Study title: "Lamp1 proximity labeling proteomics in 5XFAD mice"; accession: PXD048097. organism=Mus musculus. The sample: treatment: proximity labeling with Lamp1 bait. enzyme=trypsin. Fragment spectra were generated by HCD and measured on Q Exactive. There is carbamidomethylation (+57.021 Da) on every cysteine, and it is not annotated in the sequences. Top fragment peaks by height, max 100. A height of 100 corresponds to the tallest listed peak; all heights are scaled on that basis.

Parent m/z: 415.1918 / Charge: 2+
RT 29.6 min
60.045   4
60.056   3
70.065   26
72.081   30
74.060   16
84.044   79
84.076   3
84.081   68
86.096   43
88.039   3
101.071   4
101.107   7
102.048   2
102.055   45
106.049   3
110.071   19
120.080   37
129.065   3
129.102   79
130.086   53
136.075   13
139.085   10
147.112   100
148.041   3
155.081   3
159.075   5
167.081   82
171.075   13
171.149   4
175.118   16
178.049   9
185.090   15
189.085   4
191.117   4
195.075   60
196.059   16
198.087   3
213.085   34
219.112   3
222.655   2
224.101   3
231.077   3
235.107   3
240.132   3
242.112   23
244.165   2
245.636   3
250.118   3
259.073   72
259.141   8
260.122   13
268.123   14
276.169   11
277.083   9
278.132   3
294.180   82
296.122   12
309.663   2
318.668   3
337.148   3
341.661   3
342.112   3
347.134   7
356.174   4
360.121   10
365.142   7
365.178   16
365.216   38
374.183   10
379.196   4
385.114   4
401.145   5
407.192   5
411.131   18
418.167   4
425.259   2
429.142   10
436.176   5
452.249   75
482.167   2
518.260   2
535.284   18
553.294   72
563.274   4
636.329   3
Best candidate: EM(ox)TSAFK
Match confidence: high
Not ruled out: -
PTMs: oxidation on M2
Theoretical neutral mass: 828.3688 Da
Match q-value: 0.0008
Species: Mus musculus
Precursor neutral mass: 828.369 Da
Interpreted peaks: {"y1": 147.112, "y2": 294.180, "y1-H2O": 129.102, "immonium E-H2O": 84.044, "y4": 452.249, "b2-H2O": 259.073, "y5": 553.294, "immonium K-NH3": 84.081, "y1-NH3": 130.086, "a1": 102.055, "y3": 365.216, "immonium F": 120.080, "b2-CH4SO": 213.085, "int. TSA-H2O": 242.112, "y5-H2O": 535.284, "immonium T": 74.060, "int. TSA": 260.122, "int. TS-H2O": 171.075, "y2-H2O": 276.169, "b3-H2O": 360.121, "b2": 277.083, "immonium K": 101.107, "int. SA": 159.075, "int. TSAF": 407.192, "immonium S": 60.045, "int. TS": 189.085, "int. AF-CO": 191.117, "y6-CH4SO": 636.329, "y6-H2O 2+": 341.661, "int. AF": 219.112}